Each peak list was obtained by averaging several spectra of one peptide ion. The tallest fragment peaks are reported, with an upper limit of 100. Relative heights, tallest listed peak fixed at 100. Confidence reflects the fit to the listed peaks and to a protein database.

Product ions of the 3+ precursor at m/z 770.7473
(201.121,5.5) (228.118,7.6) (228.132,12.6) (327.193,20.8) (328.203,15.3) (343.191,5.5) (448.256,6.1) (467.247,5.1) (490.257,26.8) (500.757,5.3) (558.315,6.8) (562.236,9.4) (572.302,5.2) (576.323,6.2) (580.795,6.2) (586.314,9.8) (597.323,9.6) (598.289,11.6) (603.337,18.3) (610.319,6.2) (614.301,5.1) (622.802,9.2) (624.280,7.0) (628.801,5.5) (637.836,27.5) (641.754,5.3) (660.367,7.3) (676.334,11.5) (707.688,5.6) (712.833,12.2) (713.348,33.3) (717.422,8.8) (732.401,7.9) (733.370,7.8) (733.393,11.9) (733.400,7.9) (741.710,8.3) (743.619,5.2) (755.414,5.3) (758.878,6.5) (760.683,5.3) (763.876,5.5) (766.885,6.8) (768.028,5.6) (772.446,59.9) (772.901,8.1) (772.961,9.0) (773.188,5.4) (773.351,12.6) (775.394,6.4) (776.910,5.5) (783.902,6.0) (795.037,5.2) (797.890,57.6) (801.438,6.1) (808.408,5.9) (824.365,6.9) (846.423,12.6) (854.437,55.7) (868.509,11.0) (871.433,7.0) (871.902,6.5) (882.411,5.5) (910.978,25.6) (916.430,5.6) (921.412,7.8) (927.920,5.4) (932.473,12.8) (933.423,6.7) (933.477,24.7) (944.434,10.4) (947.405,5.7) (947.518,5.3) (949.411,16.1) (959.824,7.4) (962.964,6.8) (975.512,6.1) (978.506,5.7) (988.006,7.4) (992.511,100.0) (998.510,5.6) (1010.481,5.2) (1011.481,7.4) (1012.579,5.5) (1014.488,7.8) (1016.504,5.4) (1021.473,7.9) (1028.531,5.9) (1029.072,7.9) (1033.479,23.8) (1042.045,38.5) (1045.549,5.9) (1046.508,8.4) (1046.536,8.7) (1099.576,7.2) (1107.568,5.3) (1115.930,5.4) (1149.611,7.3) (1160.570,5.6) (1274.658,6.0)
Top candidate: NLVYIIGLPAHLC[+57.0215]NESVLER [99%]
Elemental formula: C103H168N28O30S
Calculated monoisotopic mass: 2309.2202 Da
Cleavages seen: 10 of 19
Order not shown by the fragments: N1-L2, G7-L8, P9-A10, H11-C13, S16-R20
What each peak is: b(2) 228.132, b(3) 327.193, b(4) 490.257, b(5)-NH3 586.314, b(5) 603.337, y(10)^2 628.801, y(12)^2 712.833, y(6) 732.401, b(7)-H2O 755.414, y(14)^2 797.890, y(7) 846.423, b(15)^2 854.437, b(8)-H2O 868.509, y(16)^2 910.978, y(17)^2 992.511, y(18)^2 1042.045

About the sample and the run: Sample: Zea mays. Fragmentation was done with CID.